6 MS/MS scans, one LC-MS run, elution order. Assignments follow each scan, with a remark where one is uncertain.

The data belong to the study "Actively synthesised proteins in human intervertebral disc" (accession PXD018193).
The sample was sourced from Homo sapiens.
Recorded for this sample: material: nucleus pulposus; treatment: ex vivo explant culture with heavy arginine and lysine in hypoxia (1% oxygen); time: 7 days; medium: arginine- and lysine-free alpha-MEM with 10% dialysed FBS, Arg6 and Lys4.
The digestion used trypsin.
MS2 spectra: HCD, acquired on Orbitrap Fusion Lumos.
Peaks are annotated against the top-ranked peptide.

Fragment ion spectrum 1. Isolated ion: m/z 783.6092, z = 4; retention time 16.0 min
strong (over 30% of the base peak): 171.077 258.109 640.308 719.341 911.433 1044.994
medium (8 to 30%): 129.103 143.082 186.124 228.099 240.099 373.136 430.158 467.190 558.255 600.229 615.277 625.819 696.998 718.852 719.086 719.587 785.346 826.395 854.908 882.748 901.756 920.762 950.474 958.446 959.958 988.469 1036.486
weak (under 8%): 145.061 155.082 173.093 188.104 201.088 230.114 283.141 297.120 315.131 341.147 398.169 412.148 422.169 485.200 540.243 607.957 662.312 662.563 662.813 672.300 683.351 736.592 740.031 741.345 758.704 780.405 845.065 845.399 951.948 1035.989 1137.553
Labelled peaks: none
First choice: no confident match

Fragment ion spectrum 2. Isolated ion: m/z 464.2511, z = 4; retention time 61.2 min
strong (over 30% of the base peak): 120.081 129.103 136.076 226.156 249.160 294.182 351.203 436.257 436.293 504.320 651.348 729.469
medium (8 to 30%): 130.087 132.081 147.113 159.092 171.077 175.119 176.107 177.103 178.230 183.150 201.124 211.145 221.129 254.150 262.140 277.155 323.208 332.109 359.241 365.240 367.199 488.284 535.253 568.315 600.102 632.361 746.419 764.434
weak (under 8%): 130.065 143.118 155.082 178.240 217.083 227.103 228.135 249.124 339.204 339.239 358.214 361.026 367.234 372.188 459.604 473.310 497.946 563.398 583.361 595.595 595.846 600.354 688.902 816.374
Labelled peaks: 120.081 [F immonium], 129.103 [y(1)-H2O], 130.087 [y(1)-NH3], 136.076 [Y immonium], 147.113 [y(1)], 221.129 [a(2)], 249.124 [b(2)], 277.155 [y(2)-NH3], 294.182 [y(2)], 323.208 [internal PKP], 339.239 [internal KPI], 358.214 [internal PIF], 365.240 [y(6)++], 372.188 [internal KDAG], 436.293 [internal PKPI], 459.604 [y(12)+++], 497.946 [y(13)+++], 504.320 [y(4)], 568.315 [y(10)++], 583.361 [internal PKPIF], 632.361 [y(11)++], 688.902 [y(12)++], 729.469 [y(6)], 746.419 [y(13)++]
First choice: FTNDIKDAGYPKPIFK, probability 0.99
Calculated monoisotopic mass: 1852.9723 Da
Explained intensity: 46%

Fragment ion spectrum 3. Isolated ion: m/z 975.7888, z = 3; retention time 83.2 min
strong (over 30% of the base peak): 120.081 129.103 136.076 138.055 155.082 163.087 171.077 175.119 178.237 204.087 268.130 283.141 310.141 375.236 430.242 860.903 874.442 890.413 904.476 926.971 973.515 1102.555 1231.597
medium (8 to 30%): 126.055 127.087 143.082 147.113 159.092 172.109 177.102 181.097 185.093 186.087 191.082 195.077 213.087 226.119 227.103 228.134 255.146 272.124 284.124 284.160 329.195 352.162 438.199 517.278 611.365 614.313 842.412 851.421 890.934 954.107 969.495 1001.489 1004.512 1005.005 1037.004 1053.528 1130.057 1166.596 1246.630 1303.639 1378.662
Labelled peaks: none
First choice: unassigned

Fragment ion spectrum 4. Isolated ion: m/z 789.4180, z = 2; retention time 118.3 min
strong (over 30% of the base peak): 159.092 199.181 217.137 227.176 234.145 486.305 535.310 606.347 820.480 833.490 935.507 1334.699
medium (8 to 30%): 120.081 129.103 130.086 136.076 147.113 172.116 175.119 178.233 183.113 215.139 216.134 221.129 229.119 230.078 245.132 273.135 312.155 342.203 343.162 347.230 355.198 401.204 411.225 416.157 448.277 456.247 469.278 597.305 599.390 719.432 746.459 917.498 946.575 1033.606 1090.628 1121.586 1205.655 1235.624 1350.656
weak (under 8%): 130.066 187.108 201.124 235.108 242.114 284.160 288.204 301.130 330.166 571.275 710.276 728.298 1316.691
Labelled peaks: 120.081 [F immonium], 175.119 [y(1)], 217.137 [a(2)], 245.132 [b(2)], 288.204 [y(2)], 469.278 [y(4)-NH3], 486.305 [y(4)], 599.390 [y(5)], 746.459 [y(6)], 833.490 [y(7)], 946.575 [y(8)], 1033.606 [y(9)], 1090.628 [y(10)], 1316.691 [y(12)-NH3]
First choice: MIENGSLSFLPTLR, probability 0.90
Calculated monoisotopic mass: 1576.8283 Da
Explained intensity: 23%
Apparently also in the isolation window: LLDNWDTLASTLSK, charge 2, m/z 788.91; its peaks: 147.113 [y(1)], 227.176 [b(2)], 234.145 [y(2)], 342.203 [b(3)], 347.230 [y(3)], 448.277 [y(4)], 456.247 [b(4)], 535.310 [y(5)], 606.347 [y(6)], 719.432 [y(7)], 820.480 [y(8)], 935.507 [y(9)], 1121.586 [y(10)], 1235.624 [y(11)], 1350.656 [y(12)]

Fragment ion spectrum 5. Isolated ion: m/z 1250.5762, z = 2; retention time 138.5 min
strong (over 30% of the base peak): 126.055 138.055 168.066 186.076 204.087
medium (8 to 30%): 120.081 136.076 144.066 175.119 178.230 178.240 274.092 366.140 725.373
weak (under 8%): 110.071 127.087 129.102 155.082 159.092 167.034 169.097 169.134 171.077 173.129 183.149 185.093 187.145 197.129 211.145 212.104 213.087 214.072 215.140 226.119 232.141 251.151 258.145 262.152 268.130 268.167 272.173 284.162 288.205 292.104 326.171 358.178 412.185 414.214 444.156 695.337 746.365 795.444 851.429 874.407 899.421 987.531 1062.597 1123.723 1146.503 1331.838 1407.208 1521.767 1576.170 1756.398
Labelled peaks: none
First choice: unidentified

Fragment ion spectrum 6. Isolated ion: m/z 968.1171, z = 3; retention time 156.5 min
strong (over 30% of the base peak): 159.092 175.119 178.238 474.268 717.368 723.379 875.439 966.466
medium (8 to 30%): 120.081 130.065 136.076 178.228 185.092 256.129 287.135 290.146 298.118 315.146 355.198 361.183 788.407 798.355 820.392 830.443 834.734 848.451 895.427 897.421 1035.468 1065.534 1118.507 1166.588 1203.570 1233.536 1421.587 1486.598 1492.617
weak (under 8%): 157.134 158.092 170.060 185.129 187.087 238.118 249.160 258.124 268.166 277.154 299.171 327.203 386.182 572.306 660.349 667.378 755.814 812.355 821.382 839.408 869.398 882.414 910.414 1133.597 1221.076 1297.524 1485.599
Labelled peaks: 136.076 [Y immonium], 157.134 [a(2)], 158.092 [y(1)-NH3], 159.092 [W immonium], 175.119 [y(1)], 185.129 [b(2)], 249.160 [internal LY-CO], 258.124 [internal AW], 268.166 [b(3)-H2O], 277.154 [internal LY], 287.135 [internal TGQ], 290.146 [y(2)], 299.171 [internal GQL], 315.146 [internal WQ], 361.183 [y(3)], 386.182 [internal AWQ], 474.268 [y(4)], 572.306 [b(6)], 660.349 [y(5)], 667.378 [b(7)-H2O], 717.368 [y(6)], 788.407 [y(7)], 830.443 [b(8)-H2O], 848.451 [b(8)], 875.439 [y(8)], 1035.468 [y(9)], 1118.507 [y(10)-CH4SO], 1233.536 [y(11)-CH4SO], 1297.524 [y(11)], 1421.587 [y(13)-CH4SO], 1485.599 [y(13)], 1486.598 [y(13) iso1]
First choice: LATTGQLYLAWQAGMDM(ox)C(cam)SAGWLADR, probability 0.95; LATTGQLYLAWQAGM(ox)DMC(cam)SAGWLADR, probability 0.05
Localization is not certain.
Calculated monoisotopic mass: 2901.3248 Da
Explained intensity: 57%